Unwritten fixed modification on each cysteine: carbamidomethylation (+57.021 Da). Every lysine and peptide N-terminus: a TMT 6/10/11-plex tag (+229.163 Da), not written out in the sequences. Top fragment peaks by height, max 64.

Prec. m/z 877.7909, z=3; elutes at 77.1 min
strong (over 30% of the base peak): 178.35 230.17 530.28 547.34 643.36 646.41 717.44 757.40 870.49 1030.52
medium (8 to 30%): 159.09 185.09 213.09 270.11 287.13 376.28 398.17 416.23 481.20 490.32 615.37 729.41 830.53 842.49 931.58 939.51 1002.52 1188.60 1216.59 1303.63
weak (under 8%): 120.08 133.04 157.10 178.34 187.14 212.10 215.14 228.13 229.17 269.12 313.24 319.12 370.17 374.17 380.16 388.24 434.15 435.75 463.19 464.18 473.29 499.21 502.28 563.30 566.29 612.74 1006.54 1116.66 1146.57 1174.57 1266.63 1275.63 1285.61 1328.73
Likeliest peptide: GENINICWSPDGQTIAVGNK, 0.99
Mods: only the fixed ones; Theoretical neutral mass: 2630.3528 Da; Precursor error: -0.7 ppm; Explained intensity: 85%; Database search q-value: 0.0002; Residues whose order the peaks leave open: G1-E2, P10-D11, G12-Q13
Peak annotations: 133.04 immonium C(cam), 157.10 internal VG, 159.09 immonium W, 185.09 internal SP, 187.14 internal TI-CO, 213.09 internal PD, 215.14 internal TI, 228.13 internal NI, 230.17 tag ion, 269.12 internal GQT-H2O, 270.11 internal PDG, 287.13 internal GQT, 376.28 y1, 388.24 a2, 398.17 internal PDGQ, 416.23 b2, 434.15 internal CWS, 473.29 y2-NH3, 490.32 y2, 499.21 internal PDGQT, 502.28 a3, 530.28 b3, 547.34 y3, 615.37 a4, 643.36 b4, 646.41 y4, 717.44 y5, 729.41 a5, 757.40 b5, 830.53 y6, 842.49 a6, 870.49 b6, 931.58 y7, 1002.52 a7, 1030.52 b7, 1116.66 y9, 1188.60 a8, 1216.59 b8, 1275.63 a9, 1285.61 b9-H2O, 1303.63 b9, 1328.73 y11

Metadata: The study's record names Homo sapiens and Mus musculus. The sample: material: patient-derived xenograft tumor; clinical group: ER-positive breast cancer; fraction: 04. Enzyme: trypsin. Data were collected with HCD fragmentation on LTQ Orbitrap.